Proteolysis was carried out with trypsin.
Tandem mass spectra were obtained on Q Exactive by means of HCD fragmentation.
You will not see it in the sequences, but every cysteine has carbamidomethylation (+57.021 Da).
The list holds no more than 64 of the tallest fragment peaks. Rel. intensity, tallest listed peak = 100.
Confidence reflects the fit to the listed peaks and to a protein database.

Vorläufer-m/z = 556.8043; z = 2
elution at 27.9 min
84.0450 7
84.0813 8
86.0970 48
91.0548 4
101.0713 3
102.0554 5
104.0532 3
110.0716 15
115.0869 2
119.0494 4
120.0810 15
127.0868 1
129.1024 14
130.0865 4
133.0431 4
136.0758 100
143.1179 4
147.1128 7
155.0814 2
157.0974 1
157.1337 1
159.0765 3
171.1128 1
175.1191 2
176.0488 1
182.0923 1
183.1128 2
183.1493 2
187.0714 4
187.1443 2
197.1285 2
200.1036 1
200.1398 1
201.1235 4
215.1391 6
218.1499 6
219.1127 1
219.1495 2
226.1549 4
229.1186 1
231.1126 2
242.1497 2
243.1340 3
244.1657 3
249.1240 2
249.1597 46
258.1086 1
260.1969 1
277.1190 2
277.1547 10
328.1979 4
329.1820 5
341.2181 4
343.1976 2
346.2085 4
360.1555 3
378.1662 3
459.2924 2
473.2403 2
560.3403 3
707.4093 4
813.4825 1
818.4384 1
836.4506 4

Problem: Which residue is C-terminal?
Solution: It is lysine (K).

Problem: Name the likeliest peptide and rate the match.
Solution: YLEFTLQAK 0.99

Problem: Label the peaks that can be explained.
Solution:
- imm. E-H2O, 84.0450
- imm. K-NH3, 84.0813
- imm. L/I, 86.0970
- imm. Q, 101.0713
- imm. E, 102.0554
- imm. F, 120.0810
- y1-H2O, 129.1024
- y1-NH3, 130.0865
- imm. Y, 136.0758
- y1, 147.1128
- int TL-CO, 187.1443
- int TL-H2O, 197.1285
- int QA, 200.1036
- y2-H2O, 200.1398
- y2-NH3, 201.1235
- int TL, 215.1391
- y2, 218.1499
- int FT-H2O, 231.1126
- int LQ, 242.1497
- int LE, 243.1340
- int FT, 249.1240
- a2, 249.1597
- int EF, 277.1190
- b2, 277.1547
- y3-H2O, 328.1979
- y3-NH3, 329.1820
- int TLQ, 343.1976
- y3, 346.2085
- int EFT-H2O, 360.1555
- int EFT, 378.1662
- y4, 459.2924
- y5, 560.3403
- y6, 707.4093
- y7-H2O, 818.4384
- y7, 836.4506

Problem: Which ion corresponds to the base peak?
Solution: At m/z 136.0758: imm. Y, corresponding to the immonium ion of tyrosine.

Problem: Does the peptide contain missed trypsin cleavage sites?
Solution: No.